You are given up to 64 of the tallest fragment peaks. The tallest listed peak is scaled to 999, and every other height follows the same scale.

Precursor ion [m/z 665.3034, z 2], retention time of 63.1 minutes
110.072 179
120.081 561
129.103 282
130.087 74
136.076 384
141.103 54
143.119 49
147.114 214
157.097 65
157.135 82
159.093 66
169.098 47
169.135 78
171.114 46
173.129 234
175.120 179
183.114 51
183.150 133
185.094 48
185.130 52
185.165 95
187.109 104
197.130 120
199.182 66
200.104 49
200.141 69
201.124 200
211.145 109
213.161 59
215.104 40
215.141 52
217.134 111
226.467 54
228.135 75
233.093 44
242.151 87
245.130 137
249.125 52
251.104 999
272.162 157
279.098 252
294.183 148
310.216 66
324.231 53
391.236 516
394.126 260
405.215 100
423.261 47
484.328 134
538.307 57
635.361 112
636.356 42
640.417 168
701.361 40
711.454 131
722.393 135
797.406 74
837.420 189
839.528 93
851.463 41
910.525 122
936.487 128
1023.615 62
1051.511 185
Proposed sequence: DYDVDSPFPFK (near certain)
Monoisotopic mass: 1328.5925 Da
Bonds covered: 9 of 10
Residues the ladder does not order: D1-Y2
Ions assigned:
110.072 179 ?
120.081 561 imm F
129.103 282 y1-H2O
130.087 74 y1-NH3
136.076 384 imm Y
141.103 54 ?
143.119 49 ?
147.114 214 y1
157.097 65 int(SP-CO)
157.135 82 ?
159.093 66 ?
169.098 47 ?
169.135 78 ?
171.114 46 ?
173.129 234 ?
175.120 179 ?
183.114 51 ?
183.150 133 ?
185.094 48 int(SP)
185.130 52 ?
185.165 95 ?
187.109 104 int(DV-CO)
197.130 120 ?
199.182 66 ?
200.104 49 ?
200.141 69 ?
201.124 200 ?
211.145 109 ?
213.161 59 ?
215.104 40 int(DV)
215.141 52 ?
217.134 111 int(PF-CO)
226.467 54 ?
228.135 75 ?
233.093 44 ?
242.151 87 ?
245.130 137 int(PF)
249.125 52 ?
251.104 999 a2
272.162 157 ?
279.098 252 b2
294.183 148 y2
310.216 66 ?
324.231 53 ?
391.236 516 y3
394.126 260 b3
405.215 100 ?
423.261 47 ?
484.328 134 ?
538.307 57 y4
635.361 112 y5
636.356 42 ?
640.417 168 ?
701.361 40 ?
711.454 131 ?
722.393 135 y6
797.406 74 ?
837.420 189 y7
839.528 93 ?
851.463 41 ?
910.525 122 ?
936.487 128 y8
1023.615 62 ?
1051.511 185 y9

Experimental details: The proteins had been digested by trypsin. Fragment ions were generated by HCD.